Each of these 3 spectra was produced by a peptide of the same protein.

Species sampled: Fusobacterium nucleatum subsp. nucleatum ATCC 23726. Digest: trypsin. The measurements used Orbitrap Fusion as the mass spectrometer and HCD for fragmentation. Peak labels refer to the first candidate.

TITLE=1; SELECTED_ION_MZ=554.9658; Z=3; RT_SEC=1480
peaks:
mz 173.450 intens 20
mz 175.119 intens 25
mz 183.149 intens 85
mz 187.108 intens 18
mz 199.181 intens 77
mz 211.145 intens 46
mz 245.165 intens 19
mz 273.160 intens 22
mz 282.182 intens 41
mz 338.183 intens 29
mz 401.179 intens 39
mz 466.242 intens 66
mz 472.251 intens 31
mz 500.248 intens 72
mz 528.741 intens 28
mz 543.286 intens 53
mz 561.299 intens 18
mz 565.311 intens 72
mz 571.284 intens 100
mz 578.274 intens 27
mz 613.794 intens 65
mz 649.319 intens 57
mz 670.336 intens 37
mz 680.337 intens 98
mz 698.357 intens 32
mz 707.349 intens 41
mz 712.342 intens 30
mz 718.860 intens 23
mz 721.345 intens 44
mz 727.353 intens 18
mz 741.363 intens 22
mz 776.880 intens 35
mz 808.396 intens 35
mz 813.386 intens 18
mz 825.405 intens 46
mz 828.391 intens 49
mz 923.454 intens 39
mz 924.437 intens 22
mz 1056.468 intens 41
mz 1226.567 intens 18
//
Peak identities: a2 199.18, internal-PLA 282.18, y10^2+ 528.74, y6-H2O 543.29, y6 561.30, y11^2+ 578.27, y12^2+ 613.79, y13^2+ 670.34, y7 698.36, y14^2+ 718.86, y8 813.39, y10 1056.47, y12 1226.57
Candidate: IIPLAVDQDHQAGGTK [99%]
Likely also present: DREVAPAWRPNGSVDVQYR, charge 4, m/z 554.53; its peaks: y1 175.12, y2 338.18, b3 401.18, y3 466.24, b4 500.25, y4 565.31, b5 571.28, y5 680.34, y8 923.45

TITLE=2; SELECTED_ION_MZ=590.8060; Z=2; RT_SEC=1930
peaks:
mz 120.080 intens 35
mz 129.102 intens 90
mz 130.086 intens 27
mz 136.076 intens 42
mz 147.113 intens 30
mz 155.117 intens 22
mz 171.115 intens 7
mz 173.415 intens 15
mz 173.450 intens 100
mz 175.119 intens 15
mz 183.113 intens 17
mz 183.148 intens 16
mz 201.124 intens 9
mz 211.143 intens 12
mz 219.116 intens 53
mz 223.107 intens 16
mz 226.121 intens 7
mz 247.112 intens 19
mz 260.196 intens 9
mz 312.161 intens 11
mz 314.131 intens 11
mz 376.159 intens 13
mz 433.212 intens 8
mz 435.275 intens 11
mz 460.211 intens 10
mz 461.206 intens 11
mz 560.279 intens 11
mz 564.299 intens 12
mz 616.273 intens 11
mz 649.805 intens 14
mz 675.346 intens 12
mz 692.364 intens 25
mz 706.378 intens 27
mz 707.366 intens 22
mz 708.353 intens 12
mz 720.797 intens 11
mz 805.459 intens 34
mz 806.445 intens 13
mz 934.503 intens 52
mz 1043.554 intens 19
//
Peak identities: Imm-F 120.08, y1 175.12, b2-CH4SO 183.11, a2 219.12, b2 247.11, b3 376.16, y3 435.28, y5-NH3 675.35, y5 692.36, y6 805.46, y7 934.50
Candidate: M[+15.9949]VELQEFLR [99%]

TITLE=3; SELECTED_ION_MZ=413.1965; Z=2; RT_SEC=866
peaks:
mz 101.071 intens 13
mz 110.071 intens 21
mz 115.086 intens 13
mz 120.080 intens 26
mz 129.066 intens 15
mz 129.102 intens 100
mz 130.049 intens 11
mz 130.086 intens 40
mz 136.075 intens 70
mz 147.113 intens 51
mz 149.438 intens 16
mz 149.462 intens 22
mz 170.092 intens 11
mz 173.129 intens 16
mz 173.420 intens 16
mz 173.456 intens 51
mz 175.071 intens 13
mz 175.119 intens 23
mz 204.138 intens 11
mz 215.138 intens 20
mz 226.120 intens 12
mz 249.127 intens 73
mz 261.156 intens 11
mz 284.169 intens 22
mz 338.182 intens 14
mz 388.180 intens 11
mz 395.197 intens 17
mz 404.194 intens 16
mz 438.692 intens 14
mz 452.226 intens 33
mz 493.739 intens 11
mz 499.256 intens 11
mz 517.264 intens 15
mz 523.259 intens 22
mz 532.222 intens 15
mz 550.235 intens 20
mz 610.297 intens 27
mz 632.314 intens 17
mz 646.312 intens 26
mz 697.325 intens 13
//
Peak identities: a1 101.07, Imm-Y 136.08, y1 175.12, y2 338.18, parent-H2O^2+ 404.19, y3 452.23, y4 523.26, y5 610.30, y6 697.33
Candidate: QSSANYR [99%]

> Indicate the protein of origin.
CRISPR-associated protein Cas5 (cas5, D5RD28).

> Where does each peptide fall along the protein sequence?
QSSANYR (10-16), MVELQEFLR (265-273), IIPLAVDQDHQAGGTK (294-309).

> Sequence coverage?
The protein has 366 residues and they cover 32 of them (9%).